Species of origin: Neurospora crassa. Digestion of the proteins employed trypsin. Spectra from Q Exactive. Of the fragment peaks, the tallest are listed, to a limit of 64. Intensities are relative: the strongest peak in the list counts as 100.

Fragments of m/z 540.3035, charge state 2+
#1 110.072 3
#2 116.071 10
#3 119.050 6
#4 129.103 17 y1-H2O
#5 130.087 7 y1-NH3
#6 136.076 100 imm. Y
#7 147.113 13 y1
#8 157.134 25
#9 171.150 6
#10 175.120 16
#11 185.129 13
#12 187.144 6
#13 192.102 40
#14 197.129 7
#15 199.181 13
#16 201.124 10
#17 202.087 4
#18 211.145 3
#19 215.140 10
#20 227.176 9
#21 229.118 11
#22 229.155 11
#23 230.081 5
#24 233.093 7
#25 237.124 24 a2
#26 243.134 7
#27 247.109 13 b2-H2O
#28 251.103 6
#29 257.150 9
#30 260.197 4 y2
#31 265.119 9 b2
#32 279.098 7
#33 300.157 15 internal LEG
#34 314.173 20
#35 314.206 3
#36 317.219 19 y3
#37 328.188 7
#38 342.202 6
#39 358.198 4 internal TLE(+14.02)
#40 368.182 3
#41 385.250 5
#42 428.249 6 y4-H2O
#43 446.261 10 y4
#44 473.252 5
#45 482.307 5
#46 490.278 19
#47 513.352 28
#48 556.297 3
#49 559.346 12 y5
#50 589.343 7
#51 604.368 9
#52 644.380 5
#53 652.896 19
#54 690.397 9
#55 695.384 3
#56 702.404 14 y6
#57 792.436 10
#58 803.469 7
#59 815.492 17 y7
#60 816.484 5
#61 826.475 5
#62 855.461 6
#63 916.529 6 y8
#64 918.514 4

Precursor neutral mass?
Multiplying (m/z − 1.00728) by 2 gives a neutral mass of 1078.592 Da.

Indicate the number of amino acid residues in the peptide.
Residues: 9.

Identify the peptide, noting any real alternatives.
YTLE(+14.02)LEGLK
Assignment confidence: good, 90%

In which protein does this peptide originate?
60S ribosomal protein L27 (NCU01827, Q1K580), residues 84 to 92.